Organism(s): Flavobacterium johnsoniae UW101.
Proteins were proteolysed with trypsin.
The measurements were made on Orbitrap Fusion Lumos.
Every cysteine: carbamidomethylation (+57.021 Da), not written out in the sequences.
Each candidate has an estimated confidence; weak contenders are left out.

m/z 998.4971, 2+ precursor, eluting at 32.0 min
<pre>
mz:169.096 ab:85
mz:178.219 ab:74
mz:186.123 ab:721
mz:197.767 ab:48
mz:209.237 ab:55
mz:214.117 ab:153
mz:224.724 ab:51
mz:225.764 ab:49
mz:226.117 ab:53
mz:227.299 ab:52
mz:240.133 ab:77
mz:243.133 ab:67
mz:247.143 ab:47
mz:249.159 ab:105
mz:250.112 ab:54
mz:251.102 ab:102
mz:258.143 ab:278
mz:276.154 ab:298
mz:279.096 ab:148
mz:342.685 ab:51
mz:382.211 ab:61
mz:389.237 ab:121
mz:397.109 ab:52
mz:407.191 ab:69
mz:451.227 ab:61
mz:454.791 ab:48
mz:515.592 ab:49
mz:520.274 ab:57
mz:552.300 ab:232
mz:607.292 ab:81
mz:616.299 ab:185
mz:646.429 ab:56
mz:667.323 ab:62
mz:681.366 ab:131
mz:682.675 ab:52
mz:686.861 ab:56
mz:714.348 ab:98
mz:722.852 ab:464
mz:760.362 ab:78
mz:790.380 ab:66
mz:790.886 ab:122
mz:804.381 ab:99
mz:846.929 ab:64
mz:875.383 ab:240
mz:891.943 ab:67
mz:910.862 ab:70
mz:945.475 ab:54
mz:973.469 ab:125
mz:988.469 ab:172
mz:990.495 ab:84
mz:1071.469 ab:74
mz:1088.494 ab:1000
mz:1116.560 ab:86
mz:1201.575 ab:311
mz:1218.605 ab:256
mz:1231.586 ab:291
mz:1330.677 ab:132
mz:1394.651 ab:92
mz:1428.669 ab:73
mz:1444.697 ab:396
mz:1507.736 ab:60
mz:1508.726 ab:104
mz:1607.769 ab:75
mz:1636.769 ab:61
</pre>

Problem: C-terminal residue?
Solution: Lysine (K)

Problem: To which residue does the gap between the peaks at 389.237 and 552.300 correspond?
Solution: The peaks are 163.063 apart, matching tyrosine (Y) with residue mass 163.063.

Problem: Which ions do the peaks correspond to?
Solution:
276.154  y(2)
389.237  y(3)
552.300  y(4)
667.323  y(5)
891.943  y(14)++
214.117  b(2)
681.366  b(6)
973.469  b(8)
1088.494  b(9)
1201.575  b(10)
1444.697  b(12)
722.852  b(12)++
1607.769  b(13)
804.381  b(13)++
258.143  y(2)-H2O
1071.469  b(9)-NH3
186.123  a(2)
945.475  a(8)
243.133  internal IE
251.102  internal DY-CO
279.096  internal DY
407.191  internal KDY
520.274  internal LKDY
760.362  internal PVRDYE

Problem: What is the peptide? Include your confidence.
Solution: {"NVPVRDYEDLKDYIEK": 0.99}

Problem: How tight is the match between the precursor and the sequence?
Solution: Error -7.6 ppm vs. calculated m/z 998.5047.